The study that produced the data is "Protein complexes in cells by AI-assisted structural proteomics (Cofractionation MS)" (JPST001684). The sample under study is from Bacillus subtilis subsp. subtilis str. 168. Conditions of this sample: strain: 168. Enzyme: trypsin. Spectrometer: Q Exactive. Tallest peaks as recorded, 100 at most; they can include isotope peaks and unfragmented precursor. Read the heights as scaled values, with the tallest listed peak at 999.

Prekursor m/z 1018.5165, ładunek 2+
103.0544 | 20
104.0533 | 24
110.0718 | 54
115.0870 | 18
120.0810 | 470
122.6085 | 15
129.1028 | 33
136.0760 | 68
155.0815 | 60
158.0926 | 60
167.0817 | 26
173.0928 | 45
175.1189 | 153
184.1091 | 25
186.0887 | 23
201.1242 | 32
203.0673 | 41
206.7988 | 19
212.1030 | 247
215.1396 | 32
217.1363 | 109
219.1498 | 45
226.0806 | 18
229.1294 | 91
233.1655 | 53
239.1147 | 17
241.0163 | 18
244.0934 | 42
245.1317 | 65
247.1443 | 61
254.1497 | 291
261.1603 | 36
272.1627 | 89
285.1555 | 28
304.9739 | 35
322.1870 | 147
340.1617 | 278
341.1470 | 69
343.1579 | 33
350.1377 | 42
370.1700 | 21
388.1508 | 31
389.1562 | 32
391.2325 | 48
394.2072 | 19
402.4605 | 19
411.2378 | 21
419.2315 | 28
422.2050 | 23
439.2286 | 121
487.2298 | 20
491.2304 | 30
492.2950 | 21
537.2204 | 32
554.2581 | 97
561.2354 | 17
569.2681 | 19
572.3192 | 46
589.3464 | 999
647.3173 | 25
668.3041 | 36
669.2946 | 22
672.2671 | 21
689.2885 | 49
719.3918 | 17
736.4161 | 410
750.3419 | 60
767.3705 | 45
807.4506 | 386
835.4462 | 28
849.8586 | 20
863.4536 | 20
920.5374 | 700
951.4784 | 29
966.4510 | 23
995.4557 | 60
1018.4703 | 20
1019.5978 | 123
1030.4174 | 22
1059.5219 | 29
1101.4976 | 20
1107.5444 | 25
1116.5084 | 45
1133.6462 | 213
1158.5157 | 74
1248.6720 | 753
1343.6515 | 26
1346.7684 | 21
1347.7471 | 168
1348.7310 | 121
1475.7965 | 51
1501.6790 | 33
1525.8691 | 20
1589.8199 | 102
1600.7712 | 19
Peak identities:
175.1189	y1 +R
322.1870	y2 +F
492.2950	y4 +GI
589.3464	y5 +P
736.4161	y6 +F
807.4506	y7 +A
920.5374	y8 +L
1133.6462	y10 +NV
1248.6720	y11 +N[Deamidated]
1347.7471	y12 +V
1475.7965	y13 +Q
203.0673	b2 +SD
350.1377	b3 +F
561.2354	b5 +PN
689.2885	b6 +Q
1116.5084	b10
158.0926	y1-17
572.3192	y5-17
719.3918	y6-17
835.4462	y15-17(2+)
672.2671	b6-17
155.0815	int PG
184.1091	int PN-28
212.1030	int PN
233.1655	int IF-28
261.1603	int IF
340.1617	int PNQ
439.2286	int PNQV
487.2298	int FPNQ
554.2581	int PNQVN[Deamidated]
668.3041	int PNQVN[Deamidated]N
120.0810	F immonium
Candidate: SDFPNQVN[Deamidated]NVLAFPGIFR
Reliability: 0.99
Mods: deamidation on N8 | Precursor mass error: +1.0 ppm | Cleavages seen: 13 of 17 | Protein's organism: Bacillus subtilis | Stretches of unproven order: S1-D2, P4-N5, N9-V10, G15-I16